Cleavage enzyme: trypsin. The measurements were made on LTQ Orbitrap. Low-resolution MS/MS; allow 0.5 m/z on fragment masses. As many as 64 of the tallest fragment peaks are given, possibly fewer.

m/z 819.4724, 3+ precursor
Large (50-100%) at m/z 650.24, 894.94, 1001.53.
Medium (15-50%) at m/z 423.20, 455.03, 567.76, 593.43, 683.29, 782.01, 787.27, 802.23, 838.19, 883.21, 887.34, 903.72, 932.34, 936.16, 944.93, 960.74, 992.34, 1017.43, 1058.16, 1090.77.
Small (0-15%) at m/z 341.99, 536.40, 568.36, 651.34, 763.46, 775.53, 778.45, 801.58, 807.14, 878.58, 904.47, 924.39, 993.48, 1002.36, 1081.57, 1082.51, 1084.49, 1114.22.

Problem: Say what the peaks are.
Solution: 423.20 is y3 +FTR; 536.40 is y4 +I; 593.43 is y5 +G; 650.24 is y6 +G; 763.46 is y7 +L; 787.27 is y15++; 838.19 is y16++ +T; 887.34 is y17++ +V; 944.93 is y18++ +D; 1001.53 is y19++ +L; 1058.16 is y20++ +L; 341.99 is b3 +DLL; 455.03 is b4 +L; 568.36 is b5 +L; 683.29 is b6 +D; 883.21 is b8 +VT; 904.47 is b17++; 932.34 is b18++ +G; 1017.43 is b20++ +GI; 778.45 is y15-H2O++; 878.58 is y17-H2O++; 894.94 is b17-H2O++; 651.34 is y6 13C

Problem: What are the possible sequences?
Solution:
1. DLLLLDVTPLSLGIETLGGIFTR: 99%

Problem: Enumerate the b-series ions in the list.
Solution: b3, b4, b5, b6, b8, b17, b18 and b20.

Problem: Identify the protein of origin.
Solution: 70 kDa heat shock protein (LOC_Os03g02260, Q10SR3), residues 433 to 455 (other genes whose proteins hold it: 1).

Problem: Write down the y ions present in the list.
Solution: y3, y4, y5, y6, y7, y15, y16, y17, y18, y19 and y20.

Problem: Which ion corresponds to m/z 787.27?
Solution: What appears at m/z 787.27 is y15++, namely the last 15 residues (PLSLGIETLGGIFTR), charge 2+.